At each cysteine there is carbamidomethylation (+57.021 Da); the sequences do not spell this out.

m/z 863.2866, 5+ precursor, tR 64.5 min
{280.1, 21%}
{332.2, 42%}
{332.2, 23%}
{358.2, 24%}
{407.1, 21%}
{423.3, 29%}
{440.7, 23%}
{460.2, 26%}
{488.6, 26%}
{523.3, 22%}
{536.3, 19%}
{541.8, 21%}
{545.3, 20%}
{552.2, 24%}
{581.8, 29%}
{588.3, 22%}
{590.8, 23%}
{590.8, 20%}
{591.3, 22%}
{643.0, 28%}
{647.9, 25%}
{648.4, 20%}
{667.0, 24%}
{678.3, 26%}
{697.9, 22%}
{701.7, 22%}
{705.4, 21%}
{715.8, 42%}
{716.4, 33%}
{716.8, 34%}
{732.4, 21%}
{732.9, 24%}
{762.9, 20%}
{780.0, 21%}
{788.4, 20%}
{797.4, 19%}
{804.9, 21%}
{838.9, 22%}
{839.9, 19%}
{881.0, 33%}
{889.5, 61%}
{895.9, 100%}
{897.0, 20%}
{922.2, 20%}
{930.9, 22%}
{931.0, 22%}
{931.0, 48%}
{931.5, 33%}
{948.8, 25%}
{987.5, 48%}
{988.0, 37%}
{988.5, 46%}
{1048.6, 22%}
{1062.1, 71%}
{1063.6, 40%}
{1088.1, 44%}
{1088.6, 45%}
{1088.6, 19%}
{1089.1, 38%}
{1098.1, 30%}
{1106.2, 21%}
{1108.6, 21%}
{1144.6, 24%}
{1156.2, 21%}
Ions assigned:
ion	m/z
b6	648.4
y12(2+)	715.8
y14(2+)	838.9
b17(2+)	889.5
y16(2+)	931.0
y17(2+)	987.5
y19(2+)	1088.1
y30(3+)	1098.1
b10	1108.6
Possible peptides:
1. HPAKTLFLISAITSLLAFTLSLIAIFVPWSWKDTAVGQR: fairly confident
Chemical formula: C207H323N49O51 | Error: -5.1 ppm | Matched intensity: 18%

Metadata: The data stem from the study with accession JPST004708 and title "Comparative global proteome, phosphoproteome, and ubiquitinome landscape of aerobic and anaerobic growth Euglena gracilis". Organism(s): Euglena gracilis. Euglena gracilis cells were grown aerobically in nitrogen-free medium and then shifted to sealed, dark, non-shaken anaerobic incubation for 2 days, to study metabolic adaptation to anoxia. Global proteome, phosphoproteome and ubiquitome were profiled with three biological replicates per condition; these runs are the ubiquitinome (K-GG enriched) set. The sample: strain: NIES-48; material: cells; treatment: aerobic; medium: nitrogen-free modified Cramer-Myers medium pH 3.5; extract: K-epsilon-GG ubiquitin remnant peptide enrichment; method: timsTOF HT, 60 min gradient, DDA. The digesting enzyme was trypsin. The fragment scans are low resolution (about ±0.5 m/z).